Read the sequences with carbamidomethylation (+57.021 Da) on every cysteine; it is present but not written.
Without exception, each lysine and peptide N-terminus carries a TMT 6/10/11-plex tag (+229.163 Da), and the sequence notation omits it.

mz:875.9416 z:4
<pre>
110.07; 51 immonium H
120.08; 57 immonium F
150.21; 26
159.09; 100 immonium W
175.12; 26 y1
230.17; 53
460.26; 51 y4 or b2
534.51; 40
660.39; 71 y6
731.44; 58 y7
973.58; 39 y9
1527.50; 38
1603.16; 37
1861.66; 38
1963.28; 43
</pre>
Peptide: ETSSALTHAGAHLDLSAFSSWEELASLGLDR (60%)
Observed mass: 3499.737 Da

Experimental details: Taxonomy: Mus musculus. Conditions of this sample: strain: FVB; material: embryo lysate; time: embryonic day 11.5; extract: 4xS1m aptamer RNA pulldown, RNase A eluate. Protein digestion was performed with trypsin. The fragmentation method was HCD, and the measurements were made on LTQ Orbitrap Elite. Fragment tolerance: 0.5 m/z.